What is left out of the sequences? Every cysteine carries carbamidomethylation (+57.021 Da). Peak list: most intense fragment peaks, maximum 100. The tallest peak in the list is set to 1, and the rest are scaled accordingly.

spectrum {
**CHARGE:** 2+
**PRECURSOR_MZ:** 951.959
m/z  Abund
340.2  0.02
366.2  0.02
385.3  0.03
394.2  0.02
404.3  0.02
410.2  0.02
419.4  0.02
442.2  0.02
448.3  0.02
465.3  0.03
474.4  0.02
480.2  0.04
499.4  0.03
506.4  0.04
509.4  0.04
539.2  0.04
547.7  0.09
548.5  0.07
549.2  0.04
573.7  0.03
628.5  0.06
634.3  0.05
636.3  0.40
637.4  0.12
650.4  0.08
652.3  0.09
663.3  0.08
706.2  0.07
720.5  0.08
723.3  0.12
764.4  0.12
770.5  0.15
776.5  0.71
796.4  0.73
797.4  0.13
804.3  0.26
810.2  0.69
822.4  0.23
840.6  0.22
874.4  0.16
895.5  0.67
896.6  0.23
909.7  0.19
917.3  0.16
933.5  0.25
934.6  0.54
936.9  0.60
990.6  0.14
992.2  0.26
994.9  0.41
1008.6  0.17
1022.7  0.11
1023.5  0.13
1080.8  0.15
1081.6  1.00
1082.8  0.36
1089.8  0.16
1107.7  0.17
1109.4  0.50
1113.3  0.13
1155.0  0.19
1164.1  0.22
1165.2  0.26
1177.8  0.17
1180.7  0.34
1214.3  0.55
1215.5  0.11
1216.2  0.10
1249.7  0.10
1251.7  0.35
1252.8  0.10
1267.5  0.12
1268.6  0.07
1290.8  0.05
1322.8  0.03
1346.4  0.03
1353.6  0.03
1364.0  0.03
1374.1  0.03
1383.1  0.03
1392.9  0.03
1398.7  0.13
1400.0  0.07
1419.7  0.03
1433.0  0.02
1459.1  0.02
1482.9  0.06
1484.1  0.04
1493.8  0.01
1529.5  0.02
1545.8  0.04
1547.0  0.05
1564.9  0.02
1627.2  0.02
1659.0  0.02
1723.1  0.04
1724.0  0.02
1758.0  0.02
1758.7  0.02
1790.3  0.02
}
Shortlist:
  GDGQFFAVSVVCPETGAR[Label:13C(6)] (99%)
Monoisotopic mass: 1901.9037 Da; Intensity explained: 42%; Backbone bonds with an ion: 9 of 17; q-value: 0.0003; Precursor neutral mass: 1901.903 Da; Order taken from the database: G1-Q4, S9-V10, P13-E14, T15-R18
Fragment ions:
b4-H2O	340.2
y4	410.2
b6-H2O	634.3
y6	636.3
y6 13C	637.4
b6	652.3
b7-NH3	706.2
b7	723.3
y14-H2O²⁺	764.4
y7	796.4
y7 13C	797.4
b8-H2O	804.3
b8	822.4
y8	895.5
y8 13C	896.6
b10-H2O	990.6
b10	1008.6
y10	1081.6
y10 13C	1082.8
b11	1107.7
y11	1180.7
b12-H2O	1249.7
y12	1251.7
y12 13C	1252.8
b12	1267.5
b12 13C	1268.6
y13	1398.7
b14	1493.8
y14	1545.8
y14 13C	1547.0

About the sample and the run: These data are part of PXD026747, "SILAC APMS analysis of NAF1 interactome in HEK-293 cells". Sample origin: Homo sapiens. Affinity purification of GFP-tagged H/ACA RNP proteins (NAF1, NHP2, GAR1) from inducible HEK293 cells with SILAC labelling against control cells without the tagged protein. The aim is to map the interactome and the assembly intermediates of box H/ACA RNPs. Recorded for this sample: strain: Flp-In T-REx 293; material: cells; time: 3 h induction. Digested with trypsin. The instrument was LTQ Orbitrap Elite. MS2 resolution: low (0.5 m/z tolerance).